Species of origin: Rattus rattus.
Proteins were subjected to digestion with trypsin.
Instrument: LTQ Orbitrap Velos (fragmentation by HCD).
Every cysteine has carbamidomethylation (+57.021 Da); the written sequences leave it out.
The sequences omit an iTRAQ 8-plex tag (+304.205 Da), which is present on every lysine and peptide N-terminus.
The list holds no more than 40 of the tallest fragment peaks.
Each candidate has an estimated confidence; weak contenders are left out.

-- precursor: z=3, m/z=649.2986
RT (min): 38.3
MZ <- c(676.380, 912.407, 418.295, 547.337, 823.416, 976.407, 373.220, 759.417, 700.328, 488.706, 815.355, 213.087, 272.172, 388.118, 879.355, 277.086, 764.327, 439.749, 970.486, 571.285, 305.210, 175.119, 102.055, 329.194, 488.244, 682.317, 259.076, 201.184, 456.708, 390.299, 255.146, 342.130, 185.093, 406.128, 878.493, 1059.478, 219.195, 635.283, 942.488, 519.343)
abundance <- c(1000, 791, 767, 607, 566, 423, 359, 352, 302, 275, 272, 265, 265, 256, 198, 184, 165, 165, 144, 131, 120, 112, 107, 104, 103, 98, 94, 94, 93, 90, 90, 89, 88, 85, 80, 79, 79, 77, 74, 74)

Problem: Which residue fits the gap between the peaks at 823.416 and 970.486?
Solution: The interval measures 147.070 and matches phenylalanine (F), residue mass 147.068.

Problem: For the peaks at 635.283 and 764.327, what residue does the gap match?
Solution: They sit 129.044 apart, and that matches glutamate (E) (residue mass 129.043).

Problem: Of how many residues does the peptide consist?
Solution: Its length is 13 residues.

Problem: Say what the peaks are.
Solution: {"y1+": 175.119, "y2+": 272.172, "y3+": 373.220, "y4+": 488.244, "y5+": 635.283, "y6+": 764.327, "y7+": 879.355, "y8+": 976.407, "y8++": 488.706, "b1+": 418.295, "b2+": 547.337, "b3+": 676.380, "b4+": 823.416, "b5+": 970.486, "y2-NH3+": 255.146, "y5-CH4SO+": 571.285, "y6-CH4SO+": 700.328, "y7-CH4SO+": 815.355, "y8-CH4SO+": 912.407, "y8-CH4SO++": 456.708, "y9-CH4SO+": 1059.478, "b4-CH4SO+": 759.417, "a1+": 390.299, "a2+": 519.343, "a5+": 942.488, "int PD-CO": 185.093, "int PD": 213.087, "int EM[Oxidation]-H2O": 259.076, "int EM[Oxidation]": 277.086, "int PDE": 342.130, "int EEM[Oxidation]-H2O": 388.118, "int EEM[Oxidation]": 406.128, "imm. E": 102.055, "intact tag": 305.210}

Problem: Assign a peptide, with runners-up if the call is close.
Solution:
1) LEEM[Oxidation]FPDEM[Oxidation]DTPR [99%]

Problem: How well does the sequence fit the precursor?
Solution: Calculated m/z: 649.2990; error: -0.6 ppm.

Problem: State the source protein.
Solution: Pre-rRNA-processing protein TSR1 homolog (Tsr1, D3ZEM8, Rattus norvegicus), residues 488 to 500 (other genes whose proteins hold it: 1).

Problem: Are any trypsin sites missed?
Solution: It has none.